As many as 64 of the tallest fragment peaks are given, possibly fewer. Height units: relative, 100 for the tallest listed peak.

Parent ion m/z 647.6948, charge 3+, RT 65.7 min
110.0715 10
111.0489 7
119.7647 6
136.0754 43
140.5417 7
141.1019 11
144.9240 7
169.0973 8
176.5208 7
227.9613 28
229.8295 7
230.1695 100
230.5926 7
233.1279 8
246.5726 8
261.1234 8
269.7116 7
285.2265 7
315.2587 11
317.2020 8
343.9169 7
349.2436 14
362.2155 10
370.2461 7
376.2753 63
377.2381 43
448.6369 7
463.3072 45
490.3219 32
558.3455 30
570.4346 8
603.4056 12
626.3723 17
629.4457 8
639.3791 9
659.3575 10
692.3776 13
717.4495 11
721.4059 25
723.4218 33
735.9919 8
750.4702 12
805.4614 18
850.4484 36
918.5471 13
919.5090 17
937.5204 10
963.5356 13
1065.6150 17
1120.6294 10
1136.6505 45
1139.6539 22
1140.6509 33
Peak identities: 136.0754 imm. Y | 230.1695 cleaved tag | 315.2587 a1 | 362.2155 y4^2 | 376.2753 y1 | 463.3072 y2 | 558.3455 b4 | 626.3723 y3 | 692.3776 y10^2 | 721.4059 b5 | 723.4218 y4 | 850.4484 b6 | 963.5356 b7
Possible sequences: {"(+229.16)-LSAGYELSPAPYSK(+229.16)": "99%"}
Mods: a TMT 6/10/11-plex tag on the N-terminus and a TMT 6/10/11-plex tag on K14
Calculated mass: 1940.0661 Da
Intensity explained: 46%
Cleavages seen: 8 of 13
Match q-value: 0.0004
Taxon: Drosophila melanogaster
Measured neutral mass: 1940.063 Da

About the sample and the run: The sample analysed here came from Drosophila melanogaster. Experimental condition: material: embryos; time: 18-24 h after egg laying; extract: anti-HA immunoprecipitation; mixed conditions: BRWD3-HA IP and Oregon-R control IP, 3 replicates each. Cleaved with trypsin. The peptide ions were fragmented by HCD; the mass spectrometer was Orbitrap Fusion.